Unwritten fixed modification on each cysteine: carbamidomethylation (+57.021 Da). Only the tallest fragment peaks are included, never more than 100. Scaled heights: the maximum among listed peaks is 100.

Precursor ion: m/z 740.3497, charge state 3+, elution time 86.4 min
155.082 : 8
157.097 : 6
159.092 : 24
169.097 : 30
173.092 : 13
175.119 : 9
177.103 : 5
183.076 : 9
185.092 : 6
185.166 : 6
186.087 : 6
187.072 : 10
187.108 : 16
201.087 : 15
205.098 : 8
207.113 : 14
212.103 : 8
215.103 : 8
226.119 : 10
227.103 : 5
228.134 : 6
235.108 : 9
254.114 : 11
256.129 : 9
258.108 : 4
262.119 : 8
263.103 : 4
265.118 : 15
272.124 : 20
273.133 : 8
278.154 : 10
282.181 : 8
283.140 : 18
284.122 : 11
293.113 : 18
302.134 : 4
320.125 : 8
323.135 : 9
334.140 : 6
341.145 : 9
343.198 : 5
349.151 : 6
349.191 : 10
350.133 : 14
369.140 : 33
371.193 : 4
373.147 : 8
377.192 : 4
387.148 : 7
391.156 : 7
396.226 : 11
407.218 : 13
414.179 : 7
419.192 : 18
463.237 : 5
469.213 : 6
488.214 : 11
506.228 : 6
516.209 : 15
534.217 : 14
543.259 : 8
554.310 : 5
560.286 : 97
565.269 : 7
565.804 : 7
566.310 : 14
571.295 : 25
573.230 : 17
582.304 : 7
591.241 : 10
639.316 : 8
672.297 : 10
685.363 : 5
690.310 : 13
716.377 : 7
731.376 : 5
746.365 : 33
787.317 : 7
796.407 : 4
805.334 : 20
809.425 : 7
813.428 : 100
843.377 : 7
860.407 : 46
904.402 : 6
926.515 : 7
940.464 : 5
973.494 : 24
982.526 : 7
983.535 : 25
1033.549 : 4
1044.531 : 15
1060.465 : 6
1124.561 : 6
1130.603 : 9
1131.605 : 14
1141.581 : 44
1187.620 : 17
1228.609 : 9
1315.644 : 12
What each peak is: 157.097 is internal GV, 159.092 is Imm-W, 169.097 is internal PA, 173.092 is a(2), 177.103 is internal FG-CO, 183.076 is b(2)-H2O, 185.092 is internal SP, 186.087 is internal NA, 187.072 is internal AD, 187.108 is internal VS, 201.087 is b(2), 205.098 is internal FG, 212.103 is internal PN, 215.103 is internal VD, 228.134 is internal IN, 235.108 is internal DF-CO, 254.114 is b(3)-H2O, 256.129 is internal SPA, 258.108 is internal AAD, 263.103 is internal DF, 272.124 is b(3), 278.154 is y(2), 282.181 is internal PAI, 283.140 is internal PNA, 284.122 is internal DVS-H2O, 302.134 is internal DVS, 320.125 is internal DFG, 334.140 is internal ADF, 349.191 is y(3), 369.140 is b(4)-H2O, 371.193 is internal GVDV, 387.148 is b(4), 396.226 is internal PAIN, 414.179 is internal PNAM, 419.192 is internal DFGV, 463.237 is y(4), 506.228 is a(5), 516.209 is b(5)-H2O, 534.217 is b(5), 543.259 is y(5)-NH3, 560.286 is y(5), 571.295 is y(10)^2, 573.230 is b(6)-H2O, 582.304 is internal PAINW, 591.241 is b(6), 672.297 is b(7)-H2O, 690.310 is b(7), 746.365 is y(6), 805.334 is b(8), 843.377 is y(7)-NH3, 860.407 is y(7), 904.402 is b(9), 973.494 is y(8), 1044.531 is y(9), 1060.465 is b(11)-H2O, 1124.561 is y(10)-NH3, 1141.581 is y(10), 1228.609 is y(11), 1315.644 is y(12)
Peptide matches:
#1 EAADFGVDVSSPAINWPNAMK [99%]
Mods: none | Chemical formula: C98H147N25O32S | Error: -4.1 ppm | Share of listed intensity explained: 65% | Cleavages seen: 18 of 20 | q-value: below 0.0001 | Source protein: Dihydrolipoyl dehydrogenase (lpdA, Q1D4M9) | Residues: 66-86 | Species: Myxococcus xanthus

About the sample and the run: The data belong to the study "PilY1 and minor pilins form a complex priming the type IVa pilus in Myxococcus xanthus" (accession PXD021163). Organism: Myxococcus xanthus DK 1622. Sample conditions: strain: DK1622 derivative. The peptides come from proteins digested with trypsin. The mass spectrometer used for acquisition was Q Exactive.